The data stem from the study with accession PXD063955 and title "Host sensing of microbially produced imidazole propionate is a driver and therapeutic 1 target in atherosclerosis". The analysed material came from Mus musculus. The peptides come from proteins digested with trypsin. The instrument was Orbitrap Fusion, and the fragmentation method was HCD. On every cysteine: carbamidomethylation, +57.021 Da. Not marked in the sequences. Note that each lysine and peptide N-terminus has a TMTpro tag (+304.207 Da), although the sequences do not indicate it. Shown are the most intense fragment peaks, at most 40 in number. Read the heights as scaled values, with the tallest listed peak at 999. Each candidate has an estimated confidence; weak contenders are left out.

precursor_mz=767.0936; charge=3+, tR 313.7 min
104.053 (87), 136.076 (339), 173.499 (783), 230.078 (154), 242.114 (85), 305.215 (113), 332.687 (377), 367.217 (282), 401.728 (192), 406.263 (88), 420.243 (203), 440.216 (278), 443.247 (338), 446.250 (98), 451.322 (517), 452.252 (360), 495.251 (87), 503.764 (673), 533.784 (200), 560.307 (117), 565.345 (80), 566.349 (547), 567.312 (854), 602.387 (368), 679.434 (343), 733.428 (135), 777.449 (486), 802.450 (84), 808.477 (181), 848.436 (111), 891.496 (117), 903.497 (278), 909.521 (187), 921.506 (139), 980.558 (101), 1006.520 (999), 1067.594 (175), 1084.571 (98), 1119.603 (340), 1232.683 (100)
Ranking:
1) DFPLNDLLSATELDK	0.99
Modifications: only the fixed ones; Calculated mass: 2298.2604 Da; Precursor error: -0.6 ppm; Matched intensity: 51%; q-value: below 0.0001; Organism: Mus musculus; Neutral mass: 2298.259 Da; Order taken from the database: P3-L4
Marked peaks: 451.322 (y1); 566.349 (y2); 679.434 (y3); 808.477 (y4); 909.521 (y5); 980.558 (y6); 1067.594 (y7); 420.243 (b1); 567.312 (b2); 777.449 (b4); 891.496 (b5); 1006.520 (b6); 1119.603 (b7); 1232.683 (b8); 230.078 (internal ND); 440.216 (internal PLND); 305.215 (cleaved tag)